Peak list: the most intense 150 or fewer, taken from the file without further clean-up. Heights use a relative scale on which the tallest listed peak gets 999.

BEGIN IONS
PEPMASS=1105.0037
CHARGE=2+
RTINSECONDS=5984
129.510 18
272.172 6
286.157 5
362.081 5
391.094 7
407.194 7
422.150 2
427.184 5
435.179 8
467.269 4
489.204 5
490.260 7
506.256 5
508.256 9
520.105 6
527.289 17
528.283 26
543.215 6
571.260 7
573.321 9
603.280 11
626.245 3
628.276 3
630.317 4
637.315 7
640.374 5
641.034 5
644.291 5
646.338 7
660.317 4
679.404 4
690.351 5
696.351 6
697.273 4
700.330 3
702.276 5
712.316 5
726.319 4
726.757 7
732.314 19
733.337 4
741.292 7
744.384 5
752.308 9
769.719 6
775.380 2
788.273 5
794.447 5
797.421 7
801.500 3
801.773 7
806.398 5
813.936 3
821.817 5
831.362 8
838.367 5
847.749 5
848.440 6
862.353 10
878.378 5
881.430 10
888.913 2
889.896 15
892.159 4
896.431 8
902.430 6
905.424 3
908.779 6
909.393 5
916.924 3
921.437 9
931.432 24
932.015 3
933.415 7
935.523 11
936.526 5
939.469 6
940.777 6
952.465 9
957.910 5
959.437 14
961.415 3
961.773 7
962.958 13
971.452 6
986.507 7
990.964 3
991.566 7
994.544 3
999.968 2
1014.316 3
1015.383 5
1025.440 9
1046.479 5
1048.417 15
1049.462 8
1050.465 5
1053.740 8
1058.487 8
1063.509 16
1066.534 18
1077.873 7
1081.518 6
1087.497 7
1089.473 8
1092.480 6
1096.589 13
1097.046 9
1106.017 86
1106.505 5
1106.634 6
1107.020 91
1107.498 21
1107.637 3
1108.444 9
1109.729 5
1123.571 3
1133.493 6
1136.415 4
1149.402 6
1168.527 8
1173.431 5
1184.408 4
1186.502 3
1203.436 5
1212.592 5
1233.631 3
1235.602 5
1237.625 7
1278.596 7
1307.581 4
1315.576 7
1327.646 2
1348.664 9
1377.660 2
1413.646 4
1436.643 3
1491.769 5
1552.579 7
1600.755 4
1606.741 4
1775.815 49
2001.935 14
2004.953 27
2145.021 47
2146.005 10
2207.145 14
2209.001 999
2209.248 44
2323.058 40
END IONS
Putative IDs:
1. SPYSPAEEDALFM(ox)DLPTGPR	60%
2. something else	40%
Observed mass: 2207.993 Da
Matched peaks: 272.17 y2 | 527.29 y5 | 640.37 y6 | 902.43 y8 | 1233.63 y11 | 1348.66 y12 | 1606.74 y14 | 931.43 y17^2 | 435.18 b4 | 603.28 b6 | 732.31 b7 | 1307.58 b12 | 407.19 a4 | 2209.00 p

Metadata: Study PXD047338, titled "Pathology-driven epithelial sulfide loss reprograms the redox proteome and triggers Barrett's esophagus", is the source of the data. Sampled organism(s): Homo sapiens. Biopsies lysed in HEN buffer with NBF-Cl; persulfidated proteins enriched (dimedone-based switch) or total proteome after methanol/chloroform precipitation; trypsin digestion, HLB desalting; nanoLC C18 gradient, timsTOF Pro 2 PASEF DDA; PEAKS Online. The sample: material: esophageal biopsy. Proteins were digested with trypsin. These spectra were measured on timsTOF Pro 2.